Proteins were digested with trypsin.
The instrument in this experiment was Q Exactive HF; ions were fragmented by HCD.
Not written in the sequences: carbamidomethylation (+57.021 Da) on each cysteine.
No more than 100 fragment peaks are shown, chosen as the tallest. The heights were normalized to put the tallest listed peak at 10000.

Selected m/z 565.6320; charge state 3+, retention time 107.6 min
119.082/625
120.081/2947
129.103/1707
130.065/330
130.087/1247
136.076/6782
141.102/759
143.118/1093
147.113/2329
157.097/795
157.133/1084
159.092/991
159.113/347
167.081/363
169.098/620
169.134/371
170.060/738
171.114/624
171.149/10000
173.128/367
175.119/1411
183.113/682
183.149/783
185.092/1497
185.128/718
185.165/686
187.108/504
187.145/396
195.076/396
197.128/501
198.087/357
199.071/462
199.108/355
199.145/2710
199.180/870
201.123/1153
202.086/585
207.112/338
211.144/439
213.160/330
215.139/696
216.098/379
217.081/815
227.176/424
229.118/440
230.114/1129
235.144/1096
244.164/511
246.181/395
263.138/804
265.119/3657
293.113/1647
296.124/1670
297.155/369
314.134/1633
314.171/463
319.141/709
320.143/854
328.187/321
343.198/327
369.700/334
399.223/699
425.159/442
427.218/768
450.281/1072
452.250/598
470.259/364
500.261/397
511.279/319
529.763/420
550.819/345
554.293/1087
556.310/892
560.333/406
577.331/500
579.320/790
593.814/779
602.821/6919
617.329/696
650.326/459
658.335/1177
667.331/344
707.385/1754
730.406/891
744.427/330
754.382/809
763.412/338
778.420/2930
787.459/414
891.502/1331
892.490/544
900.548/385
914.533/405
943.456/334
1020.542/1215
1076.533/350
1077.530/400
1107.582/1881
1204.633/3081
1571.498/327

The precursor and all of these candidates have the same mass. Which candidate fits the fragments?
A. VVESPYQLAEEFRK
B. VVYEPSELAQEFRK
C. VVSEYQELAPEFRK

B - VVYEPSELAQEFRK.

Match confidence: high
Fragment ions:
mz,ion
147.113,y1
450.281,y3
579.320,y4
707.385,y5
778.420,y6
891.502,y7
1020.542,y8
1107.582,y9
554.293,y9²⁺
1204.633,y10
602.821,y10²⁺
667.331,y11²⁺
199.145,b2
129.103,y1-H2O
130.087,y1-NH3
593.814,y10-H2O²⁺
658.335,y11-H2O²⁺
171.149,a2
157.097,internal-PS-CO
157.133,internal-LA-CO
167.081,internal-PS-H2O
185.092,internal-PS
185.128,internal-LA
199.071,internal-SE-H2O
217.081,internal-SE
235.144,internal-VY-CO
263.138,internal-VY
265.119,internal-YE-CO
293.113,internal-YE
296.124,internal-EPS-H2O
314.134,internal-EPS
314.171,internal-ELA
427.218,internal-PSEL
120.081,Imm-F
136.076,Imm-Y